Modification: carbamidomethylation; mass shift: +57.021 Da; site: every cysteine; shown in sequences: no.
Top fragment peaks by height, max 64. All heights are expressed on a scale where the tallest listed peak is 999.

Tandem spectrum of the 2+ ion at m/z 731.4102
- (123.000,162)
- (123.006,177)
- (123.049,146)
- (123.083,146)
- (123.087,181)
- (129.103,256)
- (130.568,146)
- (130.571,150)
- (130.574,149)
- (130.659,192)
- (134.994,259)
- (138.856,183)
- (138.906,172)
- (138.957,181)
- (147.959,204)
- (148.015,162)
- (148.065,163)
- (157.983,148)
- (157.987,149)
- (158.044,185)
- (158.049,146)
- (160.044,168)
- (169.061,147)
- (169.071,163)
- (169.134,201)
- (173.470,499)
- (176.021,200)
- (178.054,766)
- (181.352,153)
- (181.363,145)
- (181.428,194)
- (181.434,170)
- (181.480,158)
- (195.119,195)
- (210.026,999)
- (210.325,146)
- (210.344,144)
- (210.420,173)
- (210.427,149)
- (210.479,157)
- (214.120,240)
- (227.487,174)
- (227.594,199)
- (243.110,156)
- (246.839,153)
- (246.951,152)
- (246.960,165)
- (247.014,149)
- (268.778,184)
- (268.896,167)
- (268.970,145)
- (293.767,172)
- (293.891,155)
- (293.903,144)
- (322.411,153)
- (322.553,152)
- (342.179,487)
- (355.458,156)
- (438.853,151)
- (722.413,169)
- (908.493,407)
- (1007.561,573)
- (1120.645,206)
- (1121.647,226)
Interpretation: VNQIVWDLSFLK
Chance of being right: 90%
PTMs: none
Calculated mass: 1460.8028 Da
Precursor error: +2.1 ppm
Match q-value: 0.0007
Neutral mass: 1460.806 Da
Order not shown by the fragments: V1-N2, D7-K12
Peaks accounted for:
1007.561 y8
342.179 b3
908.493 y7
129.103 y1-H2O
214.120 b2
1121.647 y9 isotope
1120.645 y9
722.413 y6

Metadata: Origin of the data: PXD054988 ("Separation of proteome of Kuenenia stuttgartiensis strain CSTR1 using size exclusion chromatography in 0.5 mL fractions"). This one is from Candidatus Kuenenia stuttgartensis. Digestion enzyme: trypsin. Instrument: Orbitrap Fusion (fragmentation by HCD).